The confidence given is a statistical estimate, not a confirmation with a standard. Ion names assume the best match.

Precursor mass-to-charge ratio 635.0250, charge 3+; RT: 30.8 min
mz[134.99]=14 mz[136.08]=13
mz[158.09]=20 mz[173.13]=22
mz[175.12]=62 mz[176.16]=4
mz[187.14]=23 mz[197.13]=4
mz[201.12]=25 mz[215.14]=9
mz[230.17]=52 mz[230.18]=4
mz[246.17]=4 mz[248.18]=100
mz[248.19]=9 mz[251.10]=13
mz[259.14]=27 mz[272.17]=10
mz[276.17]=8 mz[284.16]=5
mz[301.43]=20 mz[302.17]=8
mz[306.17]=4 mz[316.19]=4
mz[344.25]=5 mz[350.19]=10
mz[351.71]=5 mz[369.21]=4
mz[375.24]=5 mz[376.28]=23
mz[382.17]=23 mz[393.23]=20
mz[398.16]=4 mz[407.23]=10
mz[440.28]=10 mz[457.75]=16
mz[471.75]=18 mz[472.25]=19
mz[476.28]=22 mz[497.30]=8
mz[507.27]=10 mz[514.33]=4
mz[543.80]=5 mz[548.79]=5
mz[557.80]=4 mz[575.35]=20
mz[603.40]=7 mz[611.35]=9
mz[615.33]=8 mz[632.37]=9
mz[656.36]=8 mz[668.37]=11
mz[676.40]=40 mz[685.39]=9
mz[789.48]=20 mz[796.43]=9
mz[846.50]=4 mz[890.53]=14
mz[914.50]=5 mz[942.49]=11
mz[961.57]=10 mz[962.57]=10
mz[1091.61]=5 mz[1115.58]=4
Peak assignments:
m/z 175.12: y_1
m/z 230.17: tag ion
m/z 676.40: y_6
m/z 259.14: y_2-NH3
m/z 201.12: internal TV
m/z 187.14: internal TI-CO
m/z 173.13: internal TV-CO
m/z 476.28: y_4
m/z 789.48: y_7
m/z 575.35: y_5
m/z 158.09: y_1-NH3
m/z 472.25: b_7^2+i
m/z 471.75: b_7^2
m/z 890.53: y_8
m/z 668.37: b_5-NH3
m/z 942.49: b_7
m/z 962.57: y_9+i
m/z 440.28: b_2-NH3
m/z 507.27: b_8^2
m/z 961.57: y_9
m/z 407.23: b_6^2
m/z 215.14: internal TI
m/z 611.35: b_4-NH3
m/z 796.43: b_6-NH3
m/z 685.39: b_5
m/z 276.17: y_2
m/z 497.30: b_3-NH3
m/z 302.17: internal TVT
m/z 284.16: internal TVT-H2O
m/z 914.50: a_7
m/z 375.24: y_3
m/z 548.79: b_9-H2O^2
m/z 557.80: b_9^2
m/z 197.13: internal TI-H2O
m/z 316.19: internal TIT
m/z 514.33: b_3
Hits:
- (tmt)-RAGNGQEATITVTVTR (prob. 99%)
PTMs: a TMT 6/10/11-plex tag on the N-terminus
Formula: C76[13C]4H140N25[15N]O27
Calculated monoisotopic mass: 1902.0486 Da
Explained intensity: 61%
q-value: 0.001
Organism: Mus musculus
Observed mass: 1902.053 Da
Order not shown by the fragments: R1-G3, N4-G5

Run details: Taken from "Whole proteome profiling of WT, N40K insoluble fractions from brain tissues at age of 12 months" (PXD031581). The analysed material came from Mus musculus. Sample conditions: run type: fraction series; material: hippocampus; time: 12 months of age; extract: RIPA-insoluble fraction (8 M urea, 2% SDS); tmt mix: wild type and N40K transgenic; fraction: 33. Digested with trypsin. Setup: Q Exactive HF, HCD.